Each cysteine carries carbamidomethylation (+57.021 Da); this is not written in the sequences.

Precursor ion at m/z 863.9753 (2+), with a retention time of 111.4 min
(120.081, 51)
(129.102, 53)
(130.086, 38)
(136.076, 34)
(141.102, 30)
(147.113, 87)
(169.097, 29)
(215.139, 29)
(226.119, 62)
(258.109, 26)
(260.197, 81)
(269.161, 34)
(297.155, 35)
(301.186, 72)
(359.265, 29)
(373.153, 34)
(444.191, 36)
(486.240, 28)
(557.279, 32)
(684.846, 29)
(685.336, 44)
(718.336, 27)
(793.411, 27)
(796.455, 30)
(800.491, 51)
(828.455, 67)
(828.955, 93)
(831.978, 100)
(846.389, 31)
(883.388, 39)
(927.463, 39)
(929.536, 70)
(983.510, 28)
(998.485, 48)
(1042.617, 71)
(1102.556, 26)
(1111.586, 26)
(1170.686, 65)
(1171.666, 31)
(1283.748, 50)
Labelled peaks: 147.113 -> y1, 260.197 -> y2, 359.265 -> y3, 800.491 -> y7, 929.536 -> y8, 1042.617 -> y9, 1170.686 -> y10, 1283.748 -> y11, 828.455 -> y15++, 169.097 -> b2, 226.119 -> b3, 297.155 -> b4, 444.191 -> b5, 557.279 -> b6, 685.336 -> b7, 927.463 -> b9, 998.485 -> b10, 1111.586 -> b11, 129.102 -> y1-H2O, 130.086 -> y1-NH3, 796.455 -> y15-CH4SO++, 141.102 -> a2, 269.161 -> a4, 831.978 -> parent-CH4SO++, 258.109 -> QE internal, 373.153 -> PGAM(ox) internal, 486.240 -> PGAM(ox)L internal, 828.955 -> y15++ iso1
Top candidate: APGAM(ox)LQIEALQEVLK (secure, 99%)
PTMs: oxidation on M5 | Elemental formula: C76H131N19O24S | Calculated mass: 1725.9335 Da | Backbone bonds with an ion: 14 of 15 | Residues whose order the peaks leave open: Q12-E13

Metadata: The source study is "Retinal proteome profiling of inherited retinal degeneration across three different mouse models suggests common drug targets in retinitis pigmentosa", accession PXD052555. Species of origin: Mus musculus. Retinal proteomes of inherited retinal degeneration mouse models were compared with age- and sex-matched wild-type mice to find shared disease pathways and possible drug targets in retinitis pigmentosa. This set holds the rd10 cohort reared in darkness to postnatal day 28, then moved to cyclic light and sampled at postnatal day 38, with 6 rd10 and 6 wild-type retinas analysed by data-dependent acquisition. Experimental condition: material: retina; genotype: Pde6b rd10 homozygous; health: retinitis pigmentosa model; time: postnatal day 38; setting: dark rearing to postnatal day 28, then cyclic light rearing for 9 days; sex: male. The peptides result from digestion with trypsin. Acquired on Q Exactive with HCD.